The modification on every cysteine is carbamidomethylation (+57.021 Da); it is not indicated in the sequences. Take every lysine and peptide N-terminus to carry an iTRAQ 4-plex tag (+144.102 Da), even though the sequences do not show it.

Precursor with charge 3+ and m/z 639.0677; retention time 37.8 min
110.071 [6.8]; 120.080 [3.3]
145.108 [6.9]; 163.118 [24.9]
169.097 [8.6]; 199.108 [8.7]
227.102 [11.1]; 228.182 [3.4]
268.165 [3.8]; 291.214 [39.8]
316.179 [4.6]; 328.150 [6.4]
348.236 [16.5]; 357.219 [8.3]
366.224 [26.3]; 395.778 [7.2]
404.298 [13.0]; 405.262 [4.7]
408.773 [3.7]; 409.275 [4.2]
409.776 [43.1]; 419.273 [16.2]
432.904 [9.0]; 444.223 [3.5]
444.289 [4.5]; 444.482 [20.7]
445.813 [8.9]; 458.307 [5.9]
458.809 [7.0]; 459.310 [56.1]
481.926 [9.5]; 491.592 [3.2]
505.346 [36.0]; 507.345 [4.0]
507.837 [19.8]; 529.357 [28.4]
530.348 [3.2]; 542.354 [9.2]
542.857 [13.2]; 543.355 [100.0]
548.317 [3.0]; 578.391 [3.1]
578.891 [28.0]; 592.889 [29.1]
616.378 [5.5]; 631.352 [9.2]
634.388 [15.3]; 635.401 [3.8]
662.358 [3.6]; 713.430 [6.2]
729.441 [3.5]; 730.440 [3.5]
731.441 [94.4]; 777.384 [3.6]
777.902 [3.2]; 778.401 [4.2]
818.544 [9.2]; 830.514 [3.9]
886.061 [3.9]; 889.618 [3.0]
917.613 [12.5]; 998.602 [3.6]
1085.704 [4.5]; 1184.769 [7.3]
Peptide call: KKEVPAVPETLK, probability 90%
Modifications: only the fixed ones
Monoisotopic mass: 1914.2001 Da
Share of listed intensity explained: 67%
Backbone bonds with an ion: 9 of 11
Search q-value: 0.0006
Protein: Large ribosomal subunit protein uL30 (RPL7, P18124)
Protein's organism: Homo sapiens
Residues the ladder does not order: K1-E3
Fragment annotation: 145.108 -> cleaved tag; 169.097 -> internal-PA; 199.108 -> internal-PE-CO; 227.102 -> internal-PE; 268.165 -> internal-VPA; 291.214 -> y1; 328.150 -> internal-PET; 357.219 -> y5-H2O²⁺; 366.224 -> y5²⁺; 404.298 -> y2; 409.776 -> b3²⁺; 459.310 -> b4²⁺; 505.346 -> y3; 507.837 -> b5²⁺; 543.355 -> b6²⁺; 592.889 -> b7²⁺; 616.378 -> y4-H2O; 634.388 -> y4; 635.401 -> y4 iso1; 713.430 -> y5-H2O; 731.441 -> y5; 818.544 -> b3; 830.514 -> y6; 889.618 -> a4; 917.613 -> b4; 998.602 -> y8; 1085.704 -> b6; 1184.769 -> b7

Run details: Sample origin: Homo sapiens. Sample conditions: strain: HCT116; material: cells; health: colorectal cancer; itraq mix: metastatic clone (116, 117) vs non-metastatic parent clone (114, 115). Proteolytic enzyme: trypsin. Recorded on LTQ Orbitrap Velos.